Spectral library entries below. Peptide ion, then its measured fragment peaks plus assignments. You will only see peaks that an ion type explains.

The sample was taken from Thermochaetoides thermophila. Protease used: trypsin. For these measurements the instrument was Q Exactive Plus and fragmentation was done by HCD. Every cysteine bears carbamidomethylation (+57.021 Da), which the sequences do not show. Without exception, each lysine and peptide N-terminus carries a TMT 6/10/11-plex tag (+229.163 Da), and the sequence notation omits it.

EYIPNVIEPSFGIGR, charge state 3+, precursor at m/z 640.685
157.097 | 2 int. PS-CO
175.119 | 4 y(1)
184.108 | 3 int. PN-CO
185.092 | 3 int. PS
212.103 | 21 int. PN
215.139 | 3 int. IE-CO
232.140 | 4 y(2)
243.133 | 3 int. IE
311.171 | 6 int. PNV
359.212 | 6 b(1)
367.202 | 10 y(7)(2+)
389.180 | 3 int. PSFG
402.244 | 9 y(4)
494.280 | 3 a(2)
522.275 | 27 b(2)
549.313 | 9 y(5)
607.364 | 9 a(3)
635.359 | 91 b(3)
715.384 | 3 y(7)-H2O
716.376 | 5 y(7)-NH3
733.398 | 100 y(7)
818.460 | 5 a(5)
844.430 | 9 y(8)-H2O
846.454 | 79 b(5)
862.440 | 39 y(8)
917.528 | 9 a(6)
945.522 | 36 b(6)
975.524 | 28 y(9)
1058.602 | 3 b(7)
1074.588 | 4 y(10)
1187.648 | 2 b(8)
1188.637 | 3 y(11)
Confidence: confident, 99%